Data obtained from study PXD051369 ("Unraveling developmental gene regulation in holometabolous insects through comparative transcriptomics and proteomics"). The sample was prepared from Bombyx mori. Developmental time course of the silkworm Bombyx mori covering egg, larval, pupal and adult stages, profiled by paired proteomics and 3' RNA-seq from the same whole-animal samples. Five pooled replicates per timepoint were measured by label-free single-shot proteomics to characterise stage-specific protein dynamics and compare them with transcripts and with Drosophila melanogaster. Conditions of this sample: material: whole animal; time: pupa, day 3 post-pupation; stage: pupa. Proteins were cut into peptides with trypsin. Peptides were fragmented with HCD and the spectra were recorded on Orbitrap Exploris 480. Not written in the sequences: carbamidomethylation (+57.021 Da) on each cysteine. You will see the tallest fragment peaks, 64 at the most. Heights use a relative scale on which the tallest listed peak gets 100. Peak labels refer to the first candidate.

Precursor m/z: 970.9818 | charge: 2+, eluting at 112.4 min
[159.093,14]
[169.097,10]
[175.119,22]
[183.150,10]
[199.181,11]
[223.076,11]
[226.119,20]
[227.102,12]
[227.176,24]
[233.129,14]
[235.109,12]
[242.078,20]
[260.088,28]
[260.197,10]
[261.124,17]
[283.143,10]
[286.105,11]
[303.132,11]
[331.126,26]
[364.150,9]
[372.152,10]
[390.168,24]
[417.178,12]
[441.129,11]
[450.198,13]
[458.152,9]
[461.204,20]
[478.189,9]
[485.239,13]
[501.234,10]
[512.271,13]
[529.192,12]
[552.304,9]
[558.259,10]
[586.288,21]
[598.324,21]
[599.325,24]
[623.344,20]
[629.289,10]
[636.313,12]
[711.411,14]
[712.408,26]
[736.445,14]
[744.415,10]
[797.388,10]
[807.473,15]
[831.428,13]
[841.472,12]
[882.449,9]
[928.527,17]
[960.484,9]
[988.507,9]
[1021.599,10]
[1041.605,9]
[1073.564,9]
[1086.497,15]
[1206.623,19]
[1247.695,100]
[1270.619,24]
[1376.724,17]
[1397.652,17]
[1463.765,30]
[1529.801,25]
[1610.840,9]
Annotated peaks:
ion	m/z
y11	1247.695
y13	1463.765
b3	260.088
b4	331.126
b3-H2O	242.078
int(FSEP)	461.204
y5	623.344
y12	1376.724
y7	807.473
a5	450.198
int(PETLA)	512.271
a4	303.132
y9	1021.599
y2	260.197
y14	1610.840
b5	478.189
int(FSE)	364.150
Putative peptide: GSN[Deamidated]AFSEPETLALSEFIK
Assignment confidence: strong
Runners-up: none
PTMs: deamidation on N3
Monoisotopic mass: 1939.9415 Da
Matched intensity: 35%
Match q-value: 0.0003
Source protein: Molting fluid carboxypeptidase A (MF-CPA, Q60F93)
Residues: 338-355
Taxon: Bombyx mori